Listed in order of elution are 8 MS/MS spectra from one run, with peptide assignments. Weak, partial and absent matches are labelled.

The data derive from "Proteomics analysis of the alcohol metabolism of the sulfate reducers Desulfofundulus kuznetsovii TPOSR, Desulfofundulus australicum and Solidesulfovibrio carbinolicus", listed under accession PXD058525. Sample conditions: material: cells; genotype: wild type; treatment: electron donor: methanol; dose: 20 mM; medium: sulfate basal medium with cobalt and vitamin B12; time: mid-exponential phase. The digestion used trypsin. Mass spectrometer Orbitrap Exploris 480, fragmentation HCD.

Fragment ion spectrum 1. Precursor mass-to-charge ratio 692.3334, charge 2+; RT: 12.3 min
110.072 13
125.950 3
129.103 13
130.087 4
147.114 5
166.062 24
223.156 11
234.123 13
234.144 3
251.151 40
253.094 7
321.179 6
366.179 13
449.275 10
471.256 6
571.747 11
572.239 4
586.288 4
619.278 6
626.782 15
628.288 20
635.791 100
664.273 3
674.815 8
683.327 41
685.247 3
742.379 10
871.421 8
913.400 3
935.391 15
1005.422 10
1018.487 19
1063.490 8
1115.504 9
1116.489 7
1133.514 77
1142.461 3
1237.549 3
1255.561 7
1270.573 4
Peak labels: y1 +K (147.114), y2 +S (234.144), y3 +S (321.179), y4 +K (449.275), y5 +D[Cation:Na] (586.288), y7 +GV (742.379), y8 +E (871.421), y9 +F (1018.487), y10 +D (1133.514), y11 +H (1270.573), y11 2+ (635.791), b2 +IH (251.151), b3 +D (366.179), b8 (935.391), b9 +K (1063.490), b11 +SS (1237.549), b11 2+ (619.278), y1-H2O (129.103), y1-NH3 (130.087), y10-H2O (1115.504), y10-NH3 (1116.489), y11-H2O 2+ (626.782), a2 (223.156), precursor-H2O 2+ (683.327), int(HD) (253.094), Imm-H (110.072)
What it could be:
1. IHDFEGVDKSSK with a sodium ion in place of a proton (+21.982 Da) (unlocalised), 0.90

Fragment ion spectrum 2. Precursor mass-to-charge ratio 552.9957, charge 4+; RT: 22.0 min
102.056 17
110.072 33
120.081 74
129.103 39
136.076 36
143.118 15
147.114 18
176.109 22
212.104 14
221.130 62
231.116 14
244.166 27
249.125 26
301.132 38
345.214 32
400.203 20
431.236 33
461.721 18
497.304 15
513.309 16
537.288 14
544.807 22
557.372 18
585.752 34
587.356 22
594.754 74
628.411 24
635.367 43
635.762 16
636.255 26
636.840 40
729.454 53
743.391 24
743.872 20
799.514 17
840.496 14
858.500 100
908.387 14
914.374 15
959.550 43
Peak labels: y1 +K (147.114), y10 2+ (594.754), b2 +YH (301.132), b3 +V (400.203), b7 (908.387), y1-H2O (129.103), y10-H2O 2+ (585.752), Imm-E (102.056), Imm-H (110.072), Imm-Y (136.076)
What it could be:
1. YHVYDETIPNPTDENVHK with a calcium ion in place of two protons (+37.947 Da); the site is not settled, 0.40

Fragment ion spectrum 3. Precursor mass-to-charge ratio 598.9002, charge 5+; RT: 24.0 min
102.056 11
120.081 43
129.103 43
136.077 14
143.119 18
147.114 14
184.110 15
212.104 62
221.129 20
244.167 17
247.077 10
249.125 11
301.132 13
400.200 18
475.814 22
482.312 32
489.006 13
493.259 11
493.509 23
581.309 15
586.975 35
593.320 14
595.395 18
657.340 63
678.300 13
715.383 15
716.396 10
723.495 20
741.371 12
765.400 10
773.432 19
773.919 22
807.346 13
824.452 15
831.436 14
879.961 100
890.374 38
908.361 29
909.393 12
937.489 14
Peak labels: y1 +K (147.114), y14 2+ (831.436), y15 2+ +P (879.961), y15 3+ (586.975), y17 3+ +PN (657.340), b2 +YH (301.132), b3 +V (400.200), b5 +YD (678.300), b6 +E (807.346), y1-H2O (129.103), b7-H2O (890.374), Imm-E (102.056), Imm-Y (136.077)
What it could be:
1. YHVYDETIPNPTDENVH[Oxidation]KGVEVYKK, 0.30

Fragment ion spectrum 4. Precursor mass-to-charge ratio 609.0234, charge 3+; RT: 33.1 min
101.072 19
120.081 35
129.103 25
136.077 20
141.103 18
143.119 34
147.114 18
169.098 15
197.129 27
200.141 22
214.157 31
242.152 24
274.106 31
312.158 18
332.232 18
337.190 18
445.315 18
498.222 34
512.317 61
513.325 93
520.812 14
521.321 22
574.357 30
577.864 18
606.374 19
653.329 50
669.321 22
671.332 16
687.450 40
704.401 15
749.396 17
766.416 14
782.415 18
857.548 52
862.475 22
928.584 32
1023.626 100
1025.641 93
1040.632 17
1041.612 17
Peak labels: nothing assigned
What it could be: unidentified

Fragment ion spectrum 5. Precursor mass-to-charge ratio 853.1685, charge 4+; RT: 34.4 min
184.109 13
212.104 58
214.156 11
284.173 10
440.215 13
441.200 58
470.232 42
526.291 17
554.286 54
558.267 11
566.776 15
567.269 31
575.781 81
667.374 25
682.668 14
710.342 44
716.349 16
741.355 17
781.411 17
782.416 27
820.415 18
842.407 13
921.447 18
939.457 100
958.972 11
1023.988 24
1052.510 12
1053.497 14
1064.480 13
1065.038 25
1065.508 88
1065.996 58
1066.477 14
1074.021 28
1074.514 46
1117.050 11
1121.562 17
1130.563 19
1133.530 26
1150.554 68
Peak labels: y2 +HK (284.173), y6 (741.355), y7 +T (842.407), y8 +P (939.457), y8 2+ (470.232), y9 +N (1053.497), y10 +P (1150.554), y10 2+ (575.781), b17 2+ (958.972), b18 3+ +E (682.668), b19 2+ +T (1074.021), b19 3+ (716.349), b20 2+ +I (1130.563), y8-H2O (921.447), y10-NH3 (1133.530), y10-H2O 2+ (566.776), y10-NH3 2+ (567.269), b4-H2O (440.215), b4-NH3 (441.200), b5-NH3 (554.286), b6-NH3 (667.374), b7-H2O (781.411), b15-NH3 2+ (820.415), b19-NH3 2+ (1065.508), b20-H2O 2+ (1121.562), a2 (214.156), int(PN-CO) (184.109), int(PN) (212.104), b19 2+ 13C (1074.514)
What it could be:
1. QITDLLDAAGMKYHVYD[Dehydrated]ETIPNPTDENVHK, 0.15
2. QITDLLD[Dehydrated]AAGMKYHVYDETIPNPTDENVHK, 0.15
3. QITDLLDAAGMKYHVYDET[Dehydrated]IPNPTDENVHK, 0.05
These differ only in where the modification sits.

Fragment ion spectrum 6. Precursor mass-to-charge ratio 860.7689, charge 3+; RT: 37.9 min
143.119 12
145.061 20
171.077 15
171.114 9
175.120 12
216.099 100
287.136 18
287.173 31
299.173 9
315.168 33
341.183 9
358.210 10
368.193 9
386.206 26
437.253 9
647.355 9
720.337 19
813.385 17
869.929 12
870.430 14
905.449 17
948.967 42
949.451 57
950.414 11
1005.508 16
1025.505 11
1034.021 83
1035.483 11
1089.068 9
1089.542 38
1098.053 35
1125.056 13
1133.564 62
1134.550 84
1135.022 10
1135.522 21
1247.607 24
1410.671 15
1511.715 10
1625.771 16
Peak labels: y1 +R (175.120), y3 +YV (437.253), y6 +AD[Dehydrated]D (720.337), y11 (1247.607), y12 +Y (1410.671), y13 +T (1511.715), y14 +N (1625.771), y14 2+ (813.385), y15 2+ +I (869.929), y16 2+ +A (905.449), y17 2+ +S (948.967), y18 2+ +L (1005.508), y19 2+ +G (1034.021), y20 2+ +Q (1098.053), y21 2+ +A (1133.564), b2 +SG (145.061), b3 +A (216.099), b4 +V (315.168), b5 +A (386.206), y19-NH3 2+ (1025.505), y20-NH3 2+ (1089.542), y21-NH3 2+ (1125.056), b5-H2O (368.193), a4 (287.173), a5 (358.210), int(AV-CO) (143.119), int(AV) (171.114), int(VAQ) (299.173), y15 2+ 13C (870.430)
What it could be:
1. SGAVAQGLSAINTYLGKNDAD[Dehydrated]DYVR, 0.45
2. SGAVAQGLSAINTYLGKNDADD[Dehydrated]YVR, 0.45
These differ only in where the modification sits.

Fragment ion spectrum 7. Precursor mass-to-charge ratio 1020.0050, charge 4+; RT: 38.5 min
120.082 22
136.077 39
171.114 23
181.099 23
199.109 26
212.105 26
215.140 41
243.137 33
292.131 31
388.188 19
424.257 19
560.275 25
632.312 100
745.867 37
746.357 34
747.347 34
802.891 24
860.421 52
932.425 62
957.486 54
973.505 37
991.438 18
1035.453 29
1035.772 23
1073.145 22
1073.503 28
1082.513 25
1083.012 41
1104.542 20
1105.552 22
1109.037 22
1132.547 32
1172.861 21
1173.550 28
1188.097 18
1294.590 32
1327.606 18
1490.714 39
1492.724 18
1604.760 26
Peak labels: y7 (932.425), y9 +IS (1132.547), y12 +PNF (1490.714), y12 2+ (745.867), y13 +N (1604.760), y13 2+ (802.891), y16 2+ +PIV (957.486), y19 2+ +STD (1109.037), b2 +EI (243.137), b18 2+ (1082.513), b3-H2O (388.188), b18-H2O 2+ (1073.503), a2 (215.140), int(GI) (171.114), int(NP) (212.105), int(YQ) (292.131), int(PIVN) (424.257), Imm-F (120.082), Imm-Y (136.077), b18 2+ 13C (1083.012)
What it could be:
1. EIYQPW[Dioxidation]HTFKDNVGISTDPIVNPNFISPHNFMMR, 0.30

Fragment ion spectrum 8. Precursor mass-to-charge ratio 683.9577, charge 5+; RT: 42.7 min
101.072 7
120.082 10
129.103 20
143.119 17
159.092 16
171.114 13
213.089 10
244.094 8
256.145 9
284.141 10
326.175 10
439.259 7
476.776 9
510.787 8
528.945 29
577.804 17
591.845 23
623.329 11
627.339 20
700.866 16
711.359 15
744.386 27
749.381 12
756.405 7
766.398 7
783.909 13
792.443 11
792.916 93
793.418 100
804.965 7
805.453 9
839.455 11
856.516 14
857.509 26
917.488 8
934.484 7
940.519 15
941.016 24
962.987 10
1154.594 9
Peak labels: y6 (711.359), y7 +K (839.455), y8 2+ +I (476.776), y10 +SD (1154.594), y10 2+ (577.804), y11 2+ +V (627.339), y12 2+ +F (700.866), y13 2+ +S (744.386), y14 2+ +P (792.916), y14 3+ (528.945), y16 2+ +PW (934.484), y16 3+ (623.329), y17 2+ +G (962.987), b7 (792.443), b9 2+ +LD (510.787), y14-H2O 2+ (783.909), b14-NH3 2+ (766.398), int(DQ) (244.094), int(PW-CO) (256.145), int(PW) (284.141), int(PLLD) (439.259), Imm-Q (101.072), Imm-F (120.082), Imm-W (159.092), y14 2+ 13C (793.418)
What it could be:
1. AKH[Oxidation]QTPLLDQLETGPWPSFVSDIKQEAAHR, 0.25
2. AKHQTP[Oxidation]LLDQLETGPWPSFVSDIKQEAAHR, 0.10
These differ only in where the modification sits.